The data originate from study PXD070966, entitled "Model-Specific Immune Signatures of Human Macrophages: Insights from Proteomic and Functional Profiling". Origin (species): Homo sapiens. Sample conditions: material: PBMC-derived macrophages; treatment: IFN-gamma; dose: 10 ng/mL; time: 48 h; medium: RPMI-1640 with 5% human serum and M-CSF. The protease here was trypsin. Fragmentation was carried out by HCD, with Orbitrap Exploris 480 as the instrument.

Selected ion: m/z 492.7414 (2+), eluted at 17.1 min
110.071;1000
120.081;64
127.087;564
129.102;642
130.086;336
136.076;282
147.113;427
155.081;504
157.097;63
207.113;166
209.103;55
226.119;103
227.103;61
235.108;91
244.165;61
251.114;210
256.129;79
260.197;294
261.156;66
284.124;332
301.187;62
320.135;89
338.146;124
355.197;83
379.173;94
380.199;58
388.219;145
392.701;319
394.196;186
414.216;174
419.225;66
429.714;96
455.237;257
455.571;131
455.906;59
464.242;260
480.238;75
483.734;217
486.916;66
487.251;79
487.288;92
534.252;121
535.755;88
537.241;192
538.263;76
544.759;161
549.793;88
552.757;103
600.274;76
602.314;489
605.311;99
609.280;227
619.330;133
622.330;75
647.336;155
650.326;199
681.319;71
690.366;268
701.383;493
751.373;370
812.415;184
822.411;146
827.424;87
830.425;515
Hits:
#1 EAHIDSANK 99%
Monoisotopic mass: 983.4672 Da | Bonds covered: 6 of 8 | From protein: Myosin-9 (MYH9, P35579) | Location: 1623-1631 | Taxon: Homo sapiens | Observed mass: 983.468 Da | Order taken from the database: E1-A2, S6-A7
Peaks accounted for: 110.071 -> immonium H, 129.102 -> y1-H2O, 147.113 -> y1, 130.086 -> y1-NH3, 392.701 -> y7(2+), 483.734 -> precursor-H2O(2+), 647.336 -> y6, 338.146 -> b3, 534.252 -> y5, 226.119 -> b4(2+), 320.135 -> b3-H2O, 419.225 -> y4, 261.156 -> y2